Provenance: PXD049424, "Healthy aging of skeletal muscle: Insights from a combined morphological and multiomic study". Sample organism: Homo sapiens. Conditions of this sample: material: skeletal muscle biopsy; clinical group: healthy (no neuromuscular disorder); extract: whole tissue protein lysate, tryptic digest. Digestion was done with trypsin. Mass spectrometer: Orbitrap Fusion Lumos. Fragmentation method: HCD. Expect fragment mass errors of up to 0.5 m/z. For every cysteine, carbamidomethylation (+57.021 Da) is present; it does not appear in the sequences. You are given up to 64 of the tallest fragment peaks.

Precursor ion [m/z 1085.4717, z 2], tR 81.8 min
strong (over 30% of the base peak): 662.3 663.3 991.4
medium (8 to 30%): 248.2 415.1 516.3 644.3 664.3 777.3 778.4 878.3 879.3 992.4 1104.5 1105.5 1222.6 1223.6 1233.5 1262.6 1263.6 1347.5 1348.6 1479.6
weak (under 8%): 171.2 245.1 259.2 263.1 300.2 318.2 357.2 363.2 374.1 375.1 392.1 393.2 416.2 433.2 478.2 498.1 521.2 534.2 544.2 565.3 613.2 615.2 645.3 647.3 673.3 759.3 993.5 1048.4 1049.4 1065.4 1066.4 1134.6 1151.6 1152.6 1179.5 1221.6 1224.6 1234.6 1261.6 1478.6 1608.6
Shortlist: {"GLFDEEMN(deam)EILTDPSDDTK": "high, 95%"}
PTMs: deamidation on N8
Protein match: Plectin (PLEC, Q15149)
Residues: 4207-4225
Taxon: Homo sapiens
Observed mass: 2168.929 Da
Identified fragments: b2 = 171.2, y2 = 248.2, b3-H2O = 300.2, b3 = 318.2, y3 = 363.2, b4-H2O = 415.1, b4 = 433.2, y4 = 478.2, a5 = 534.2, b5-H2O = 544.2, y5 = 565.3, y6-H2O = 644.3, y6 = 662.3, y6 iso1 = 663.3, b6-H2O = 673.3, y7-H2O = 759.3, y7 = 777.3, y7 iso1 = 778.4, y8 = 878.3, y8 iso1 = 879.3, y9 = 991.4, y9 iso1 = 992.4, b9-H2O = 1048.4, b9 = 1066.4, y10 = 1104.5, y10 iso1 = 1105.5, b10 = 1179.5, y11 = 1233.5, y11 iso1 = 1234.6, y12 = 1348.6, y13 = 1479.6, y14 = 1608.6